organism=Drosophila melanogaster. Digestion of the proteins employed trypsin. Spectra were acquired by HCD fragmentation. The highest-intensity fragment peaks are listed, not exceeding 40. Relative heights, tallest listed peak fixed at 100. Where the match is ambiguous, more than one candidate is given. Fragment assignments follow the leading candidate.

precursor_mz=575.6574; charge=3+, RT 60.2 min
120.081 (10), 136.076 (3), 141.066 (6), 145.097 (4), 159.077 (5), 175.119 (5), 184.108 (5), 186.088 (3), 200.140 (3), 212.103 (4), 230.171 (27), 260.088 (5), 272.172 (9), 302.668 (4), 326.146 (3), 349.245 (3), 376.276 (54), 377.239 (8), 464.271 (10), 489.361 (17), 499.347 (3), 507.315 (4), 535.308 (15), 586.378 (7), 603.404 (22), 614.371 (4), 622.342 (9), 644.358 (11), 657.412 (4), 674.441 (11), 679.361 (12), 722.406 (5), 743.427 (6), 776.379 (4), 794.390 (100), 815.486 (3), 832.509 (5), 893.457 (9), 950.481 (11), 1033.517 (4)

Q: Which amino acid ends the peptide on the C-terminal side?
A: The residue is lysine (K).

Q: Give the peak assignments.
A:
376.276,y(1)
489.361,y(2)
603.404,y(3)
674.441,y(4)
832.509,y(6)
377.239,b(1)
464.271,b(2)
535.308,b(3)
622.342,b(4)
679.361,b(5)
794.390,b(6)
893.457,b(7)
950.481,b(8)
586.378,y(3)-NH3
657.412,y(4)-NH3
815.486,y(6)-NH3
776.379,b(6)-H2O
1033.517,b(9)-H2O
349.245,a(1)
507.315,a(3)
141.066,internal-SA-H2O
159.077,internal-SA
186.088,internal-AN
260.088,internal-SGD
120.081,imm(F)
230.171,cleaved tag

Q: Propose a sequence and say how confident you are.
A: {"(+229.16)-FSASGDVGTANIK(+229.16)": "almost certain"}

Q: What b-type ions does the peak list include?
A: b1, b2, b3, b4, b5, b6, b7 and b8.

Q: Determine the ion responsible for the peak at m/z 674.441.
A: What appears at m/z 674.441 is y(4), namely the last 4 residues (ANIK), charge 1+.

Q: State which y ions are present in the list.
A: y1, y2, y3, y4 and y6.